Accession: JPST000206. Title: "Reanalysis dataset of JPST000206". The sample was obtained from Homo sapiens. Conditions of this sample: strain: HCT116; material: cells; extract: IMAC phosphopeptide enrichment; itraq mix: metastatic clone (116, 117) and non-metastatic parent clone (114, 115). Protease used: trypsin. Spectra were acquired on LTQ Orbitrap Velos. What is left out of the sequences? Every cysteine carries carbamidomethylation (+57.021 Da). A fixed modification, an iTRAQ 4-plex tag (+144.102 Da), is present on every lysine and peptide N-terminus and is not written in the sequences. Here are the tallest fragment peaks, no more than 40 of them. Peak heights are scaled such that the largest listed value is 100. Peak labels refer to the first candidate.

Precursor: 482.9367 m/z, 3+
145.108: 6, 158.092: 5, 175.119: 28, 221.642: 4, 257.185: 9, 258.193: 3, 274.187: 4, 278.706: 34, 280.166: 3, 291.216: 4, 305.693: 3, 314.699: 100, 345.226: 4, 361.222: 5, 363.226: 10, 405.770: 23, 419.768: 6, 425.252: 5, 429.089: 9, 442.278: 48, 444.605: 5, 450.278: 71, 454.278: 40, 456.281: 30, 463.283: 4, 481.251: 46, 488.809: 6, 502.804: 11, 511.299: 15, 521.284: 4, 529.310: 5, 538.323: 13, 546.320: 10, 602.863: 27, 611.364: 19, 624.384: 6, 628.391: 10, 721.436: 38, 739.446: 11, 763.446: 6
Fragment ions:
175.119 → y(1)+ +R
274.187 → y(2)+ +V
345.226 → y(3)+ +A
442.278 → y(4)+ +P
221.642 → y(4)++
258.193 → b(1)+ +L
257.185 → b(3)++ +VR
628.391 → b(4)+ +D
314.699 → b(4)++
363.226 → b(5)++ +P
419.768 → b(6)++ +L
158.092 → y(1)-NH3+
425.252 → y(4)-NH3+
511.299 → y(5)-H3PO4+
624.384 → y(6)-H3PO4+
721.436 → y(7)-H3PO4+
361.222 → y(7)-H3PO4++
546.320 → y(10)-H3PO4++
611.364 → b(4)-NH3+
305.693 → b(4)-H2O++
454.278 → b(7)-H3PO4++
502.804 → b(8)-H3PO4++
538.323 → b(9)-H3PO4++
450.278 → precursor-H3PO4+++
145.108 → tag ion
ID: LVRDPLS[Phospho]PAVR
Probability correct: 99%
Mods: phosphorylation on S7 | Precursor mass error: +0.4 ppm | Source protein: Mitochondrial fission regulator 2 (MTFR2, Q6P444) | Protein's organism: Homo sapiens | Neutral mass: 1445.788 Da